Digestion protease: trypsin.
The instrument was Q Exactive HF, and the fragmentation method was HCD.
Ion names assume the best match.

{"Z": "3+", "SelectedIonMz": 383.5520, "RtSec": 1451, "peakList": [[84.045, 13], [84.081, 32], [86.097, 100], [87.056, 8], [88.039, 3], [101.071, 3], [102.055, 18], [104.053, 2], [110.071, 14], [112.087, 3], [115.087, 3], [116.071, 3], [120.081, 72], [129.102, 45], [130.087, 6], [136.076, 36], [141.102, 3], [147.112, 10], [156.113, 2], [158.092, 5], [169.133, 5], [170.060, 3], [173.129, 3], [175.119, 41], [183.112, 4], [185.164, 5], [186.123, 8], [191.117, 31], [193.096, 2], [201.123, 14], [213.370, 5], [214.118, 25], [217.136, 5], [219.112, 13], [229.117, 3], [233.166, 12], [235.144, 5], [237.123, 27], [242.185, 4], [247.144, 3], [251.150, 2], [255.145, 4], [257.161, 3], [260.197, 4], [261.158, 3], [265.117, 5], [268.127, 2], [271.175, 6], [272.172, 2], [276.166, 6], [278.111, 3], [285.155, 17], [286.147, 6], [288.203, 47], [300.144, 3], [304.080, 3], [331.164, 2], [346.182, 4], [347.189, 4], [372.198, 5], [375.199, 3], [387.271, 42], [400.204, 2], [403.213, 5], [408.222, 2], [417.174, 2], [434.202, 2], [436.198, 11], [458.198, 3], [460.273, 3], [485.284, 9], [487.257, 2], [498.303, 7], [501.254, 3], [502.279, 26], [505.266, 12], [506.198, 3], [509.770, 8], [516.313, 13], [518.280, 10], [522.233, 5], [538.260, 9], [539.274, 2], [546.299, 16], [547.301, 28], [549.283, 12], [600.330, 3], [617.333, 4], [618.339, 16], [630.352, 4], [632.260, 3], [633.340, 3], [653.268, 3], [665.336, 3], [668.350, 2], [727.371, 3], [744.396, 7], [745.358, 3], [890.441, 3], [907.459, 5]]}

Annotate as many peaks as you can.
{"y1 +R": 175.119, "y2 +L": 288.203, "y3 +V": 387.271, "y4 +E": 516.313, "y5 +N": 630.352, "y6 +N": 744.396, "y7 +Y": 907.459, "y8(2+) +K": 518.280, "b2 +IK": 242.185, "b5 +YNN": 633.340, "y1-NH3": 158.092, "y2-NH3": 271.175, "y4-H2O": 498.303, "y6-NH3": 727.371, "y7-NH3": 890.441, "y8-NH3(2+)": 509.770, "b6-NH3": 745.358, "immonium E-H2O": 84.045, "immonium K-NH3": 84.081, "immonium L/I": 86.097, "immonium N": 87.056, "immonium E": 102.055, "immonium R-NH3": 112.087, "immonium Y": 136.076}

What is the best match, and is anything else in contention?
IKYNNEVLR
Confidence: very strong

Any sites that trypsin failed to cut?
Uncut after K2; total 1.

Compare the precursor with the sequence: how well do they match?
Taking 383.5523 as the calculated m/z, the error equals -0.7 ppm.

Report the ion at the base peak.
m/z 86.097 is due to immonium L/I, that is, the immonium ion of leucine or isoleucine.